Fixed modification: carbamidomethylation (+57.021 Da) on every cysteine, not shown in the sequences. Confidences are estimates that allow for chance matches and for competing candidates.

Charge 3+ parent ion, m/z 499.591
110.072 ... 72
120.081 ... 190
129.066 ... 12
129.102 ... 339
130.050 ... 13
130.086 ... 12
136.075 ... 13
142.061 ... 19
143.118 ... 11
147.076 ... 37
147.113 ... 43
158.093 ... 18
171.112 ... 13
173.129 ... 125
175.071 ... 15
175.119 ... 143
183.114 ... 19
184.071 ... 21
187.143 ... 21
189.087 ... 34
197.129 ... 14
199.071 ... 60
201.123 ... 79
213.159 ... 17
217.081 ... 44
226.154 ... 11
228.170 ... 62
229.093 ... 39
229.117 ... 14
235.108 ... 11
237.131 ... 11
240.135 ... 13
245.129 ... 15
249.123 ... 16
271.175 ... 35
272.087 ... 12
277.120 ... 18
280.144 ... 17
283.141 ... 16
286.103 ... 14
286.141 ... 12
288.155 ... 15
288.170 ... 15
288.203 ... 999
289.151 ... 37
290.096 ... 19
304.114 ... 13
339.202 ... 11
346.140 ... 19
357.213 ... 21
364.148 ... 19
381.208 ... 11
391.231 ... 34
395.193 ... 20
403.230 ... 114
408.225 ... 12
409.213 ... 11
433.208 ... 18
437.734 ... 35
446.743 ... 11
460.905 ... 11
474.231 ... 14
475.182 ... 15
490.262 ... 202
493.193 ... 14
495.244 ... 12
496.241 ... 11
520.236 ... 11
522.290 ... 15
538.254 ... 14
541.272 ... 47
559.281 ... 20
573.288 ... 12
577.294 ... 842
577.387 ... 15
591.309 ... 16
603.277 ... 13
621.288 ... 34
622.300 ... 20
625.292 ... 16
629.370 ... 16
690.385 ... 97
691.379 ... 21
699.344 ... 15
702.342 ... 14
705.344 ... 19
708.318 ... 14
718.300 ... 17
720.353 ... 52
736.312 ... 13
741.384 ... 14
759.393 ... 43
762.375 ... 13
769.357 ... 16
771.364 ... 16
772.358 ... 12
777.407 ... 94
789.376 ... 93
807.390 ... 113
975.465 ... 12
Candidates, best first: {"VKEFSESLSSDIR": 0.99}
Mods: none; Intensity explained: 75%; Taxon: Nematostella vectensis; Neutral mass: 1495.751 Da; Stretches of unproven order: F4-S5
Identified fragments: 120.08 -> immonium F; 147.08 -> internal SS-CO; 158.09 -> y1-NH3+; 173.13 -> internal SL-CO; 175.07 -> internal SS; 175.12 -> y1+; 183.11 -> internal SL-H2O; 189.09 -> internal SE-CO; 199.07 -> internal SE-H2O; 201.12 -> internal SL; 217.08 -> internal SE; 228.17 -> b2+; 229.12 -> internal DI; 235.11 -> internal FS; 249.12 -> internal EF-CO; 271.18 -> y2-NH3+; 272.09 -> internal SSD-H2O; 277.12 -> internal EF; 280.14 -> y5-H2O++; 286.10 -> internal SES-H2O; 288.16 -> internal SLS; 288.20 -> y2+; 289.15 -> y5++; 290.10 -> internal SSD; 304.11 -> internal SES; 339.20 -> b3-H2O+; 346.14 -> internal EFS-H2O; 357.21 -> b3+; 364.15 -> internal EFS; 395.19 -> b7-H2O++; 403.23 -> y3+; 490.26 -> y4+; 493.19 -> internal EFSE; 495.24 -> b9-H2O++; 559.28 -> y5-H2O+; 577.29 -> y5+; 591.31 -> b5+; 690.39 -> y6+; 699.34 -> y12++; 702.34 -> b6-H2O+; 720.35 -> b6+; 759.39 -> y7-H2O+; 777.41 -> y7+; 789.38 -> b7-H2O+; 807.39 -> b7+; 975.47 -> y9-H2O+

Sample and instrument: The sample analysed here came from Nematostella vectensis. Proteins were cut into peptides with trypsin. Fragmentation by HCD; spectra measured on Q Exactive.